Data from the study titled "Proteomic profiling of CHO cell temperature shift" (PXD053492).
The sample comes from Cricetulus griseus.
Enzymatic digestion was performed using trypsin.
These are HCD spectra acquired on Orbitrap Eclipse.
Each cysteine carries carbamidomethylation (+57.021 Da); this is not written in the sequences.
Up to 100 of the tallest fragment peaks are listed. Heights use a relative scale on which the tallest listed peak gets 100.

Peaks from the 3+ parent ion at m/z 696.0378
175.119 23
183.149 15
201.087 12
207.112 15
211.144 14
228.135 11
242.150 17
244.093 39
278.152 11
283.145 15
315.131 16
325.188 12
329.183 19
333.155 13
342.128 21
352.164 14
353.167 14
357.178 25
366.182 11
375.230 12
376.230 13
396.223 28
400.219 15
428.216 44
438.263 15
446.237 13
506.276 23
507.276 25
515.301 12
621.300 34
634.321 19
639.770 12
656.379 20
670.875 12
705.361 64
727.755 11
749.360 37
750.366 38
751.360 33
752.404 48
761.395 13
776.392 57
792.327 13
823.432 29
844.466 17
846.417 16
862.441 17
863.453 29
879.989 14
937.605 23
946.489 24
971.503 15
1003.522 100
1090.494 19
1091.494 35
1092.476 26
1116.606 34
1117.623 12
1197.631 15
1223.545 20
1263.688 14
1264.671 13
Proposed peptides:
- AGDLAPINAFIGGLAAQEVMK, 0.99
Error: -0.6 ppm
Share of listed intensity explained: 48%
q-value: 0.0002
Protein's organism: Cricetulus griseus
Observed mass: 2085.092 Da
Specificity: one end was not made by the enzyme
Stretches of unproven order: A1-D3, P6-N8, Q17-V19, M20-K21
Ion assignments: 228.135 [int IGG] | 242.150 [int GLA] | 244.093 [b(3)] | 278.152 [y(2)] | 325.188 [int PIN] | 329.183 [a(4)] | 333.155 [int NAF] | 357.178 [b(4)] | 396.223 [int APIN] | 400.219 [a(5)] | 428.216 [b(5)] | 446.237 [int INAF] | 634.321 [y(5)] | 656.379 [int PINAFI] | 705.361 [y(6)] | 752.404 [b(8)] | 776.392 [y(7)] | 823.432 [b(9)] | 946.489 [y(9)] | 1003.522 [y(10)] | 1116.606 [y(11)] | 1197.631 [b(13)] | 1263.688 [y(12)]